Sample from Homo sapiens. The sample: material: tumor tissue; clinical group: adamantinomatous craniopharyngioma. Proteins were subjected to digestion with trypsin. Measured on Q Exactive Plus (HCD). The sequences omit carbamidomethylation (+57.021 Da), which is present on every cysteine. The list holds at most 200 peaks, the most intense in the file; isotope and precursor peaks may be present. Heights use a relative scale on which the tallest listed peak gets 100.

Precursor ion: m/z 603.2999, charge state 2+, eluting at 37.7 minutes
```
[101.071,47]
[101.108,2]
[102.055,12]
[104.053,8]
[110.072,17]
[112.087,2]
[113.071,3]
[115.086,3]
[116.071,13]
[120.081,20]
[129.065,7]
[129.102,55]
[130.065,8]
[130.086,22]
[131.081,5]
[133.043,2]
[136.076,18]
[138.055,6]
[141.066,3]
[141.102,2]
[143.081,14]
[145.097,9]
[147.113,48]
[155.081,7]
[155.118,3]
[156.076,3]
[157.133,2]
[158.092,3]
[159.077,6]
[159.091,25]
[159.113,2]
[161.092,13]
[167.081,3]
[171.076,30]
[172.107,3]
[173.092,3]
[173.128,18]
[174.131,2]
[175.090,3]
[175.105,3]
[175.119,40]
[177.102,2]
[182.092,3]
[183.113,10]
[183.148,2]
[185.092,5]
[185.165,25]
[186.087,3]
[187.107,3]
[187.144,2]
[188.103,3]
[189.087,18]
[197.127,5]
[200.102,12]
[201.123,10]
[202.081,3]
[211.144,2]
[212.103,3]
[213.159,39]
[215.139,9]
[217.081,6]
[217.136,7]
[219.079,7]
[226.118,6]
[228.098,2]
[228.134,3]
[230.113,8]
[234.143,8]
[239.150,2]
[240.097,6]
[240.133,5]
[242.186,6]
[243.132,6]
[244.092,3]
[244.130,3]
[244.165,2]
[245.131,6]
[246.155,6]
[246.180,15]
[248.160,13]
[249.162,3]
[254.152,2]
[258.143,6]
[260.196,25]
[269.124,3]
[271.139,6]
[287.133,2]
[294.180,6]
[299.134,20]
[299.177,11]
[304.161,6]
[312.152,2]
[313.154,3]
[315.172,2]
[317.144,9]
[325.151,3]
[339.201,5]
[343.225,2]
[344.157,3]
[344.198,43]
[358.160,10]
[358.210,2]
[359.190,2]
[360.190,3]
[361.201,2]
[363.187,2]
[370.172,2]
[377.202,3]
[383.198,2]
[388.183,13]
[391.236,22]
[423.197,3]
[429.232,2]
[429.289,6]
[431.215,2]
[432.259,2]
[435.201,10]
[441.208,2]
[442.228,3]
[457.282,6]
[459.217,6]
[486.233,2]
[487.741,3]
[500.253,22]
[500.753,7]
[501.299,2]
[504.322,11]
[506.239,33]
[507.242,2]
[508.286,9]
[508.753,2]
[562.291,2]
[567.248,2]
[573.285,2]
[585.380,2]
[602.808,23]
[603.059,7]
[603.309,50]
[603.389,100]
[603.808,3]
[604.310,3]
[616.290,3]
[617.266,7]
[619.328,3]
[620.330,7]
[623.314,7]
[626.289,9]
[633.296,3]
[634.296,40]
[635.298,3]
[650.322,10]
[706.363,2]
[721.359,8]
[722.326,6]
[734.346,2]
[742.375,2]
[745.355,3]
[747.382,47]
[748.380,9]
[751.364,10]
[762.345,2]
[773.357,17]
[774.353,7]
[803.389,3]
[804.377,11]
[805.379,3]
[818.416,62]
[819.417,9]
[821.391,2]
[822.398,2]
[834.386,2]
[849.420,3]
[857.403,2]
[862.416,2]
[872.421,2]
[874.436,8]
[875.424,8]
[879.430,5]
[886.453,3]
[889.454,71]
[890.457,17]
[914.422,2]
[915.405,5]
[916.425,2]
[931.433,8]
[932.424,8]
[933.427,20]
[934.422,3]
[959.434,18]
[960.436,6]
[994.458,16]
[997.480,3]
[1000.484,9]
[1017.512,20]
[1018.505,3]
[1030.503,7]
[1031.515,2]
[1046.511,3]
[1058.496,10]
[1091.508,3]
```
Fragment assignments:
175.119 → y1
304.161 → y2
435.201 → y3
506.239 → y4
634.296 → y5
747.382 → y6
818.416 → y7
889.454 → y8
1017.512 → y9
189.087 → b2
317.144 → b3
388.183 → b4
459.217 → b5
158.092 → y1-NH3
287.133 → y2-NH3
616.290 → y5-H2O
617.266 → y5-NH3
872.421 → y8-NH3
1000.484 → y9-NH3
500.253 → y9-H2O 2+
171.076 → b2-H2O
299.134 → b3-H2O
370.172 → b4-H2O
441.208 → b5-H2O
161.092 → a2
271.139 → int. QAA
101.071 → immonium Q
102.055 → immonium E
104.053 → immonium M
112.087 → immonium R-NH3
500.753 → y9-H2O 2+ isotope
507.242 → y4 isotope
635.298 → y5 isotope
748.380 → y6 isotope
819.417 → y7 isotope
890.457 → y8 isotope
Interpretation: STQAALQAMER
Estimated confidence: 99%
PTMs: none; Calculated mass: 1204.5870 Da; Precursor mass error: -1.5 ppm; Explained intensity: 32%; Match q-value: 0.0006; Precursor neutral mass: 1204.585 Da; Order taken from the database: S1-T2